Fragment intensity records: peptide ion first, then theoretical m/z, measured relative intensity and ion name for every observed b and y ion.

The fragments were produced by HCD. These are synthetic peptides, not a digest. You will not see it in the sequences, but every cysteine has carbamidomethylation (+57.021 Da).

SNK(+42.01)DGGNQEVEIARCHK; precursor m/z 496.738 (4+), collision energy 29
147.113 | 150 y1
202.082 | 100 b2
272.622 | 100 b5(2+)
336.174 | 30 y5(2+)
358.154 | 150 b7(2+)
372.188 | 260 b3
392.716 | 150 y6(2+)
444.202 | 40 y3
457.237 | 739 y7(2+)
487.215 | 190 b4
506.771 | 999 y8(2+)
544.236 | 80 b5
571.293 | 689 y9(2+)
600.303 | 40 y4
601.258 | 110 b6
635.322 | 200 y10(2+)
671.341 | 50 y5
715.301 | 30 b7
749.365 | 30 y13(2+)
784.425 | 40 y6
913.467 | 40 y7

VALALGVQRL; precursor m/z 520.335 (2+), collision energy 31
132.102 | 40 y1
171.113 | 330 b2
284.197 | 350 b3
288.203 | 30 y2
343.221 | 60 y6(2+)
355.234 | 210 b4
416.262 | 100 y3
435.282 | 20 y8(2+)
454.787 | 20 b9(2+)
468.318 | 10 b5
515.330 | 110 y4
572.352 | 999 y5
685.436 | 709 y6
756.473 | 669 y7
869.557 | 360 y8
908.568 | 20 b9
940.594 | 140 y9

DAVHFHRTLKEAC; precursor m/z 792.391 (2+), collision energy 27
179.048 | 125 y1
423.199 | 250 b4
507.223 | 125 y4
570.267 | 250 b5
603.331 | 500 b10(2+)
649.825 | 624 y10(2+)
667.852 | 624 b11(2+)
699.359 | 125 y11(2+)
703.370 | 999 b12(2+)
734.878 | 500 y12(2+)
877.456 | 125 y7
1014.515 | 250 y8
1161.583 | 250 y9

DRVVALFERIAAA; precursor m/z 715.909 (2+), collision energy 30
161.092 | 333 y2
371.204 | 703 b3
389.216 | 185 y7(2+)
470.272 | 148 b4
501.314 | 592 y5
541.309 | 222 b5
543.806 | 666 b9(2+)
600.348 | 407 b10(2+)
630.357 | 222 y6
635.867 | 333 b11(2+)
654.393 | 296 b6
671.385 | 999 b12(2+)
777.425 | 481 y7
801.462 | 296 b7
890.509 | 481 y8
930.504 | 592 b8
961.547 | 814 y9
1060.615 | 962 y10

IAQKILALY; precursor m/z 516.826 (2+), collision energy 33
182.081 | 919 y1
185.128 | 350 b2
295.165 | 340 y2
313.187 | 110 b3
334.229 | 20 b6(2+)
369.747 | 40 b7(2+)
441.282 | 180 b4
479.286 | 10 y4
554.366 | 370 b5
667.450 | 300 b6
720.465 | 140 y6
738.487 | 999 b7
848.524 | 140 y7
851.571 | 210 b8
919.561 | 160 y8

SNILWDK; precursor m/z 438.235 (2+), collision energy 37
147.113 | 509 y1
202.082 | 999 b2
262.140 | 949 y2
315.166 | 60 b3
448.219 | 769 y3
561.303 | 380 y4
674.387 | 100 y5

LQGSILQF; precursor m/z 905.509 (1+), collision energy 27
242.150 | 839 b2
294.145 | 370 y2
299.171 | 170 b3
386.203 | 559 b4
407.229 | 290 y3
499.287 | 999 b5
520.313 | 90 y4
607.345 | 30 y5
612.372 | 480 b6
664.366 | 150 y6
740.430 | 430 b7
792.425 | 70 y7

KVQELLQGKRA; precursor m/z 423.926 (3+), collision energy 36
216.140 | 40 y4(2+)
228.171 | 50 b2
246.156 | 100 y2
280.169 | 10 y5(2+)
336.711 | 50 y6(2+)
356.229 | 80 b3
374.251 | 80 y3
393.253 | 20 y7(2+)
431.272 | 929 y4
448.764 | 10 b8(2+)
485.272 | 280 b4
521.804 | 20 y9(2+)
559.331 | 999 y5
598.356 | 250 b5
672.415 | 390 y6
711.440 | 40 b6
785.499 | 230 y7
896.520 | 20 b8
914.542 | 220 y8
1042.600 | 20 y9

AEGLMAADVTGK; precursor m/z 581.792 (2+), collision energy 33
147.113 | 50 y1
201.087 | 649 b2
204.134 | 150 y2
258.108 | 999 b3
305.182 | 400 y3
371.193 | 140 b4
396.700 | 40 y8(2+)
404.250 | 200 y4
502.233 | 30 b5
519.277 | 150 y5
573.270 | 20 b6
590.314 | 360 y6
661.352 | 709 y7
792.392 | 849 y8
905.476 | 90 y9
962.498 | 490 y10

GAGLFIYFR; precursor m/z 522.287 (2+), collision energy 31
129.066 | 80 b2
175.119 | 60 y1
186.087 | 220 b3
299.171 | 90 b4
322.187 | 70 y2
373.205 | 40 y5(2+)
446.240 | 40 b5
485.251 | 350 y3
598.335 | 470 y4
745.403 | 999 y5
858.487 | 50 y6
915.509 | 190 y7

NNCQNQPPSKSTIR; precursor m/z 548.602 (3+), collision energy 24
175.119 | 20 y1
229.093 | 250 b2
389.124 | 130 b3
394.735 | 70 y7(2+)
443.261 | 799 y8(2+)
476.283 | 40 y4
517.182 | 30 b4
564.312 | 440 y10(2+)
628.341 | 679 y11(2+)
631.225 | 30 b5
708.357 | 999 y12(2+)
759.284 | 60 b6
765.378 | 60 y13(2+)
788.462 | 40 y7
885.515 | 120 y8

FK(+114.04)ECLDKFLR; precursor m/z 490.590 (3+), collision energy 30
175.119 | 190 y1
282.187 | 160 y4(2+)
288.203 | 140 y2
339.700 | 70 y5(2+)
340.147 | 30 b4(2+)
390.214 | 100 b2
396.242 | 30 y6(2+)
435.271 | 549 y3
476.258 | 260 y7(2+)
519.256 | 70 b3
540.779 | 999 y8(2+)
563.366 | 360 y4
661.848 | 639 y9(2+)
791.477 | 140 y6
907.398 | 50 b6
951.508 | 140 y7
1080.551 | 110 y8

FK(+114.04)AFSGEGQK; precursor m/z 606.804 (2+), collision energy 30
147.113 | 60 y1
275.171 | 10 y2
332.193 | 100 y3
390.214 | 130 b2
461.251 | 120 b3
518.257 | 80 y5
533.270 | 180 y9(2+)
605.289 | 200 y6
608.319 | 30 b4
752.357 | 310 y7
823.394 | 999 y8
881.415 | 10 b7
1065.532 | 50 y9
1066.495 | 30 b9